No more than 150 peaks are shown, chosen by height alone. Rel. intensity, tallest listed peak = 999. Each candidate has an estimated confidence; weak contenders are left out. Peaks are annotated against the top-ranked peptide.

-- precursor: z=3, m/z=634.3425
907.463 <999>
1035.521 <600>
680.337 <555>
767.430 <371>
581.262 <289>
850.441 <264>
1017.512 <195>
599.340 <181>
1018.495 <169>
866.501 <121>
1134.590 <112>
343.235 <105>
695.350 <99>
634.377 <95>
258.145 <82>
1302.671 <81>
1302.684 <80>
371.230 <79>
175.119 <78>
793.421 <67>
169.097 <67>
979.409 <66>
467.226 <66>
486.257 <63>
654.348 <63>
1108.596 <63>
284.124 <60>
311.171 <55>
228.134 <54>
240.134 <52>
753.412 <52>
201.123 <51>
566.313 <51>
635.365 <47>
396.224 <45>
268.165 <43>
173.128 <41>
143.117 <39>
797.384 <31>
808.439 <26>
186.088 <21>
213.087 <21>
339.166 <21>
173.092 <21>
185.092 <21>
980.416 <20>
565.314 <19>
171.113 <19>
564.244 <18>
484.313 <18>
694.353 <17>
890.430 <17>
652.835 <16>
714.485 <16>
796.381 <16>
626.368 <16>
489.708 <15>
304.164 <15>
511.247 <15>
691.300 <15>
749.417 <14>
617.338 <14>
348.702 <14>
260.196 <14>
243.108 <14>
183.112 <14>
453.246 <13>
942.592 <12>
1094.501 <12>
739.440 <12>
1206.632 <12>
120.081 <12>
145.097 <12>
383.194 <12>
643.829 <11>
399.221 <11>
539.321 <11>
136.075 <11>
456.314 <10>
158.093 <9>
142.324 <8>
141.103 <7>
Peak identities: 907.463: y(8); 1035.521: y(9); 680.337: y(5); 767.430: b(8); 581.262: y(4); 850.441: y(7); 1017.512: y(9)-H2O; 599.340: b(6); 1018.495: y(9)-NH3; 866.501: b(9); 1134.590: y(10); 343.235: a(4); 258.145: b(3); 1302.684: y(12); 371.230: b(4); 175.119: y(1); 793.421: y(6); 169.097: internal-PA; 467.226: y(3); 1108.596: b(12); 284.124: internal-DPA; 228.134: internal-VQ; 240.134: b(3)-H2O; 201.123: b(2); 396.224: internal-PAVQ; 268.165: internal-PAV; 173.128: a(2); 143.117: internal-GI-CO; 186.088: internal-QG; 213.087: internal-DP; 185.092: internal-DP-CO; 171.113: internal-GI; 564.244: y(4)-NH3; 484.313: b(5); 890.430: y(8)-NH3; 304.164: y(2); 749.417: b(8)-H2O; 243.108: internal-QGG; 183.112: b(2)-H2O; 453.246: internal-PAVQG; 739.440: a(8); 383.194: internal-DPAV; 399.221: internal-GILD; 136.075: Imm-Y; 158.093: y(1)-NH3; 141.103: internal-PA-CO
Best hit: LSGILDPAVQGGIVNYER, near certain
PTMs: none; Elemental formula: C84H137N23O27; Monoisotopic mass: 1900.0054 Da; Precursor error: +0.1 ppm; Intensity explained: 83%; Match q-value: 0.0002; Protein: Dedicator of cytokinesis protein 1 isoform X1 (LOC113495489, A0A7E5VP45); Taxon: Trichoplusia ni; Observed mass: 1900.006 Da; Order taken from the database: L1-S2, P7-A8

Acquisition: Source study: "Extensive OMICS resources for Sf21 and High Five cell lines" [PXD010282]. The study's record names Spodoptera frugiperda and Trichoplusia ni. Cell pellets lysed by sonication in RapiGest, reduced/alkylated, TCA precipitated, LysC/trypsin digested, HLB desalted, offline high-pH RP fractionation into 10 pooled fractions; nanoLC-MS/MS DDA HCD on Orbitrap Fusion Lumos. Experimental condition: strain: High Five; material: cells; extract: tryptic peptides, high pH reversed-phase prefractionated; method: MaxQuant Andromeda peak list, HCD FTMS. Digest: trypsin. Peaks come from MaxQuant's processed lists, in which most multiply charged fragments are given as 1+.